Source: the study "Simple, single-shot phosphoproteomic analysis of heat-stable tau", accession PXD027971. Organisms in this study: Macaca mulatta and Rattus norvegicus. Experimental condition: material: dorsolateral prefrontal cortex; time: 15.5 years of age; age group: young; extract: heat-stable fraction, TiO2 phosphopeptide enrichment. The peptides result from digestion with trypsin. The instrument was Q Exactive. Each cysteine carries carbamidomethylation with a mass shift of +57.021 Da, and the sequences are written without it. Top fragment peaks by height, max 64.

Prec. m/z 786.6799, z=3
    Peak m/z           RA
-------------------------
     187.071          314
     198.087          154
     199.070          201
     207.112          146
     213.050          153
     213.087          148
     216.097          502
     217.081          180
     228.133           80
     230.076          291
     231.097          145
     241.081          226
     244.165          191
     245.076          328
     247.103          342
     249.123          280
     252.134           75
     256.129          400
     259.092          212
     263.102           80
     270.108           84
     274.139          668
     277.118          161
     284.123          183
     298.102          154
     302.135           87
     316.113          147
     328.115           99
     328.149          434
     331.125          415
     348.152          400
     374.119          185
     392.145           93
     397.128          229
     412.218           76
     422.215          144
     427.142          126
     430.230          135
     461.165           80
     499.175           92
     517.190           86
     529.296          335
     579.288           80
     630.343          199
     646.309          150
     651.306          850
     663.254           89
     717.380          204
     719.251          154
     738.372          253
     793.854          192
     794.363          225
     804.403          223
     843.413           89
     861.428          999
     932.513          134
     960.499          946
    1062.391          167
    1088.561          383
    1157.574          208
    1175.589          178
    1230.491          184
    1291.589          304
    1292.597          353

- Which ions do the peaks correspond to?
  247.10 y2 +NN, 348.15 y3 +T, 663.25 y6 +EGE, 430.23 b4, 529.30 b5 +V, 630.34 b6 +T, 717.38 b7 +S, 804.40 b8 +S, 861.43 b9 +G, 960.50 b10 +V, 1088.56 b11 +Q, 1175.59 b12 +S, 230.08 y2-NH3, 331.13 y3-NH3, 517.19 y5-NH3, 412.22 b4-H2O, 843.41 b9-H2O, 422.22 b9-H2O^2, 1157.57 b12-H2O, 579.29 b12-H2O^2, 284.12 internal VSD-H2O, 298.10 internal EEG-H2O, 302.14 internal VSD, 316.11 internal EEG, 374.12 internal DEE, 392.15 internal FDE

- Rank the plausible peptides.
  #1 KVSDVTSSGVQSFDEEEGETNN | confident

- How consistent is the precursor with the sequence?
  Using the theoretical m/z of 786.6787, one obtains an error of +1.5 ppm.

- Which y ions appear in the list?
  y2, y3 and y6.